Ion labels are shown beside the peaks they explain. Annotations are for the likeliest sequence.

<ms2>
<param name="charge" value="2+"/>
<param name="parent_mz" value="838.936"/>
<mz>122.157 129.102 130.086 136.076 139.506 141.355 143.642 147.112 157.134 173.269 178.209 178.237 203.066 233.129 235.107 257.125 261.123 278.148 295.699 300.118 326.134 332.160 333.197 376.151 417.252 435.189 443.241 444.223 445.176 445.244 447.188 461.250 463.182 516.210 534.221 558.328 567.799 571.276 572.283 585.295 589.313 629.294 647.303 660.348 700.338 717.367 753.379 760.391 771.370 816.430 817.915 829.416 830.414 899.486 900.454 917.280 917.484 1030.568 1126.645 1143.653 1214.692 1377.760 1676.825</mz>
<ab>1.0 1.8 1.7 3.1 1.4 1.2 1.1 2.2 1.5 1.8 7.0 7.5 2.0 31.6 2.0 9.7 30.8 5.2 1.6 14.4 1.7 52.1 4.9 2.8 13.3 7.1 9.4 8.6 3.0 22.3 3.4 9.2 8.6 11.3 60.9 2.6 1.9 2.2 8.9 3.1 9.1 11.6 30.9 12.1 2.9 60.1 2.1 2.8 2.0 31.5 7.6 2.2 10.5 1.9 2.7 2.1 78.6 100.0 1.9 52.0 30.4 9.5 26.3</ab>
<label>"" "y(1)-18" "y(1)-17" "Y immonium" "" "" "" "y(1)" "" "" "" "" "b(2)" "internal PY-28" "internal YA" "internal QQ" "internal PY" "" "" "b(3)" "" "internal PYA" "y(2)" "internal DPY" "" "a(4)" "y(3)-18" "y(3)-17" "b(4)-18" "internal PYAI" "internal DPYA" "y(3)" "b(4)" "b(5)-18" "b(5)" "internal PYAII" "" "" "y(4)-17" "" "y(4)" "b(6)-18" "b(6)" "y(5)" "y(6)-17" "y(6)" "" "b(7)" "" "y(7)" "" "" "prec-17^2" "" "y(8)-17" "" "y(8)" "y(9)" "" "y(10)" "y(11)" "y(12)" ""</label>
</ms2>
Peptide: SDPYAIITVGAQQWK [very strong, 99%]
Explained intensity: 89% | Bond coverage: 13 of 14 | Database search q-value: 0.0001

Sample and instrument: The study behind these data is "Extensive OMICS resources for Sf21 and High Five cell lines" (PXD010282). Species listed for the study: Spodoptera frugiperda and Trichoplusia ni. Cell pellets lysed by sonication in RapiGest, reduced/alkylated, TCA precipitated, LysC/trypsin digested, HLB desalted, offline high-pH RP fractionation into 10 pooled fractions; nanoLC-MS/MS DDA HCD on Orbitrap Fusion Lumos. Experimental condition: strain: High Five; material: cells; extract: tryptic peptides, high pH reversed-phase prefractionated; method: MaxQuant Andromeda peak list, HCD FTMS. The sample was digested using trypsin. Where isotope peaks gave a fragment's charge, it was converted to its singly charged m/z.